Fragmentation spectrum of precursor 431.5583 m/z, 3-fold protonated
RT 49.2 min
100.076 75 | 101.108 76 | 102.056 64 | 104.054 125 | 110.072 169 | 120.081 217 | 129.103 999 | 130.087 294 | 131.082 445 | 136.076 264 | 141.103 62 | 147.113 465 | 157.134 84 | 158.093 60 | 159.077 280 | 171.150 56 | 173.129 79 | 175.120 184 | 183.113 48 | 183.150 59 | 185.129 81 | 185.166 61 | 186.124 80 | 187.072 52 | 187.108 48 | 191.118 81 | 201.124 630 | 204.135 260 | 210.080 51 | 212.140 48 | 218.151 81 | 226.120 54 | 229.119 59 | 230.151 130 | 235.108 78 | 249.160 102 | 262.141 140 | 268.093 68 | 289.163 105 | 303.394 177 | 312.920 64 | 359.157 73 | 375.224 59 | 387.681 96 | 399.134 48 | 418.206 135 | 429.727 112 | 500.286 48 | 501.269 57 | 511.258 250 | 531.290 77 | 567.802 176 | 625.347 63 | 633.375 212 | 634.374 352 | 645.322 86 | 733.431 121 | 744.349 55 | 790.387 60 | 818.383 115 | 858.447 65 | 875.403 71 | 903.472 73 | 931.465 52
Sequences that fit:
- SALYGRPAGSEGK: 99%
PTMs: none
Precursor mass error: +0.8 ppm
Protein: NADH dehydrogenase [ubiquinone] 1 beta subcomplex subunit 1 (ND-MNLL, Q9W3N7)
Location: 40-52
Organism: Drosophila melanogaster
Precursor neutral mass: 1291.653 Da
Order not fixed by the main ion series: S1-A2, G5-R6, P7-E11
Annotated peaks: 101.108 [immonium K], 102.056 [immonium E], 129.103 [y_1-H2O], 130.087 [y_1-NH3], 131.082 [a_2], 136.076 [immonium Y], 147.113 [y_1], 159.077 [b_2], 186.124 [y_2-H2O], 187.108 [y_2-NH3], 204.135 [y_2], 226.120 [int PAG], 429.727 [y_9²⁺], 511.258 [y_10²⁺], 567.802 [y_11²⁺], 645.322 [y_7], 858.447 [y_9]

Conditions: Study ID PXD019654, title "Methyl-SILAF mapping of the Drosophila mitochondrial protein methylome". Sample species: Drosophila melanogaster. Proteolytic enzyme: trypsin. Fragmentation: HCD.